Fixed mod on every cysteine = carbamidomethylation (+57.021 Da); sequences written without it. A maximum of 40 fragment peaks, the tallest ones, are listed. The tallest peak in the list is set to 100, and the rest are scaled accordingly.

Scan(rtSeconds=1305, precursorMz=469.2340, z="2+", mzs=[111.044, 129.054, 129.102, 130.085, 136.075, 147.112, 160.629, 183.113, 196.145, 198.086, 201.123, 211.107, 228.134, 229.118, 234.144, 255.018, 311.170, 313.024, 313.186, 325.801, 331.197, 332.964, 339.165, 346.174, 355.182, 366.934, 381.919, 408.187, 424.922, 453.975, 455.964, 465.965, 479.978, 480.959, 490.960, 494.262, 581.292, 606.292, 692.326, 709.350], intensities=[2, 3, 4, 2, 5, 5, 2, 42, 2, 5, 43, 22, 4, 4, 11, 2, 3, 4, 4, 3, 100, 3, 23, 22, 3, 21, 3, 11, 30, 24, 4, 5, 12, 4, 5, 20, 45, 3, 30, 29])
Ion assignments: 147.11: y1 +K, 234.14: y2 +S, 331.20: y3 +P, 494.26: y4 +Y, 581.29: y5 +S, 709.35: y6 +Q, 355.18: y6^2, 229.12: b2 +EV, 129.10: y1-H2O, 130.09: y1-NH3, 313.19: y3-H2O, 692.33: y6-NH3, 346.17: y6-H2O^2, 211.11: b2-H2O, 339.17: b3-H2O, 201.12: a2, 228.13: int VQ, 136.08: Y immonium
Likeliest peptide: EVQSYPSK
Confidence: 0.99
Close rivals: none found
Calculated monoisotopic mass: 936.4553 Da; Matched intensity: 66%; Organism: Homo sapiens; Order taken from the database: E1-V2

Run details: The sample was prepared from Homo sapiens. Precursor fragmentation: HCD.